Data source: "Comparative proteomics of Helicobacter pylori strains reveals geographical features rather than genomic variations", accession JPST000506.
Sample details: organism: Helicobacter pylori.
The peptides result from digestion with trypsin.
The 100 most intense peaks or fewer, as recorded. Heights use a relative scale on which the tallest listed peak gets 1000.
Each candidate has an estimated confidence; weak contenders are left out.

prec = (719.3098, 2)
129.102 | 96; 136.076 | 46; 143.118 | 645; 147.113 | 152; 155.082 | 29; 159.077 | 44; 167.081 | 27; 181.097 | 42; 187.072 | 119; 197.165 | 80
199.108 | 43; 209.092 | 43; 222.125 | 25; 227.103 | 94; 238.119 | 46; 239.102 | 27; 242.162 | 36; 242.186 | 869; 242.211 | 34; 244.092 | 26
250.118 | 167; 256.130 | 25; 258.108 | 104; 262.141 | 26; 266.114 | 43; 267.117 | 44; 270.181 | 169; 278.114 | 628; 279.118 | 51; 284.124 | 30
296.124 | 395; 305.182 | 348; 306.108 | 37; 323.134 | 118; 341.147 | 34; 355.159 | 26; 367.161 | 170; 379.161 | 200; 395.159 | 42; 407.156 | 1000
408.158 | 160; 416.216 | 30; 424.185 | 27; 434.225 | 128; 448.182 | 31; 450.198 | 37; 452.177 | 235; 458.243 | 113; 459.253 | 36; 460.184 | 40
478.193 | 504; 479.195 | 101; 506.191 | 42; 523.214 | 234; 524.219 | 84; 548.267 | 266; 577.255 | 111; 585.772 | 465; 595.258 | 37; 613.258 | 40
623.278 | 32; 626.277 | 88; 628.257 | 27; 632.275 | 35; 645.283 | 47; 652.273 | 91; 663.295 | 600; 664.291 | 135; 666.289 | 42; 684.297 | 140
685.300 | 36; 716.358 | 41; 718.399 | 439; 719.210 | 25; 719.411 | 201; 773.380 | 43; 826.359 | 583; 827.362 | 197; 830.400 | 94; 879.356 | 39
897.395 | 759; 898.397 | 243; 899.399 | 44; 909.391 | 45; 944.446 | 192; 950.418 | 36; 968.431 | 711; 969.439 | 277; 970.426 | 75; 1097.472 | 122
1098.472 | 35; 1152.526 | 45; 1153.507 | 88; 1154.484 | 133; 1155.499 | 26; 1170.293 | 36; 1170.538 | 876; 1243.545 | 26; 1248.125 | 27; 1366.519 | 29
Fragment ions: y1 +K = 147.113 | y3 +GT = 305.182 | y4 +E = 434.225 | y5 +N = 548.267 | y6 +D = 663.295 | y7 +Y = 826.359 | y8 +A = 897.395 | y9 +A = 968.431 | y10 +E = 1097.472 | y12²⁺ +PG = 626.277 | b2 +E[Carbamidomethyl]P = 284.124 | b3 +G = 341.147 | y1-H2O = 129.102 | y4-H2O = 416.216 | y6-H2O = 645.283 | y9-H2O = 950.418 | b2-H2O = 266.114 | b3-H2O = 323.134 | b4-H2O = 452.177 | b5-H2O = 523.214 | a1 = 159.077 | a2 = 256.130 | int. GEA = 258.108 | int. PGEA = 355.159 | immonium Y = 136.076 | b5-H2O isotope = 524.219 | y7 isotope = 827.362 | y8 isotope = 898.397 | y8 2nd isotope = 899.399 | y9 isotope = 969.439 | y10 isotope = 1098.472
Top candidate: E[Carbamidomethyl]PGEAAYDNEGTK
Match confidence: 60%
Competing matches: [Carbamidomethyl]-EPGEAAYDNEGTK [25%]
Protein's organism: Helicobacter pylori
Observed mass: 1436.605 Da